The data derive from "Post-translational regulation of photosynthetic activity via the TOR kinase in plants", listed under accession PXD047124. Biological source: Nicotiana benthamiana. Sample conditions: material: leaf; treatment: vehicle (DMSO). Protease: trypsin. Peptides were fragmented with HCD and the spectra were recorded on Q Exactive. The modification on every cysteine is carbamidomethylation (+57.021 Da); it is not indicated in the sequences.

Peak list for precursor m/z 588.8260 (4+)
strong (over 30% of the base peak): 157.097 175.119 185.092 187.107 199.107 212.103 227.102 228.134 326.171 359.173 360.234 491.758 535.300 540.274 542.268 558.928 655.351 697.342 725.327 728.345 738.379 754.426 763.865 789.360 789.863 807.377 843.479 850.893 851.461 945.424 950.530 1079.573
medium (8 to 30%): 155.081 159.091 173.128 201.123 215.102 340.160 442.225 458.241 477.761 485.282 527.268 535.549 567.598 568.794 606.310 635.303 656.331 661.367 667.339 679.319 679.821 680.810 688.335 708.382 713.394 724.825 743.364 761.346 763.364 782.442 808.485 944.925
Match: VDPNQIPRPIPNASVVLHETR
How sure: 0.90
Elemental formula: C103H170N32O31 | Calculated monoisotopic mass: 2351.2710 Da | Error: +1.7 ppm | Bond coverage: 6 of 20 | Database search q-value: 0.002 | Neutral mass: 2351.275 Da | Order not shown by the fragments: V1-D2, P3-I6, P7-V15, H18-T20
Fragment ions: 175.119 y1, 187.107 a2, 215.102 b2, 535.300 y19 4+, 535.549 y19 4+ isotope, 542.268 y4, 655.351 y5, 667.339 b6, 708.382 y13-NH3 2+, 713.394 y19 3+, 754.426 y6, 843.479 y15 2+